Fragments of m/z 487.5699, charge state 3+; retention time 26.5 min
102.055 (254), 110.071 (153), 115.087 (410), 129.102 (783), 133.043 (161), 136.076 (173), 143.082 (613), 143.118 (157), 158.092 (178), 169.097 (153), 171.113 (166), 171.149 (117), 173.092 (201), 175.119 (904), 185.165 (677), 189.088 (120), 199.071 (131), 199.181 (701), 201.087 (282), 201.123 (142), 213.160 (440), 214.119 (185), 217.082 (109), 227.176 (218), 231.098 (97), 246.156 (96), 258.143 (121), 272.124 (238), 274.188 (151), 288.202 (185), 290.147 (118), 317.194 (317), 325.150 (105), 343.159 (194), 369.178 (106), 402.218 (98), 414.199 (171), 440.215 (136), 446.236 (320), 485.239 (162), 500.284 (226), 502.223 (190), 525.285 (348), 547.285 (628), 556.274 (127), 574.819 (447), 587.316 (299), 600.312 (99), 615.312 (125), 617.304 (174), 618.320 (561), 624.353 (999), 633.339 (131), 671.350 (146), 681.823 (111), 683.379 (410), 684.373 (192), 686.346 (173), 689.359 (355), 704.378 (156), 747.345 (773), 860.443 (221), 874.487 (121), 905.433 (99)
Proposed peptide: AAAEAAASEAATEAAR
Conf.: firm
Mods: none
Monoisotopic mass: 1459.6903 Da
Mass error: -1.7 ppm
Cleavages seen: 13 of 15
From protein: Cellulose-binding protein (FRAAL5914, Q0RDD0)
Protein's organism: Frankia alni
Observed mass: 1459.688 Da
Peaks accounted for: immonium E 102.06, a2 115.09, b2 143.08, y1-NH3 158.09, y1 175.12, b3 214.12, y2 246.16, internal-AAE 272.12, y3 317.19, b4-H2O 325.15, b4 343.16, b5 414.20, y14+++ 440.22, y4 446.24, b6 485.24, y5 547.29, b7 556.27, y6-H2O 600.31, y6 618.32, y7-H2O 671.35, y7 689.36, y9 905.43

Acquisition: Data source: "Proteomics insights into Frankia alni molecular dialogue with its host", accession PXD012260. Source species: Frankia alni ACN14a. Conditions of this sample: strain: ACN14a. The digestion used trypsin. Measurements were performed with Q Exactive as the instrument.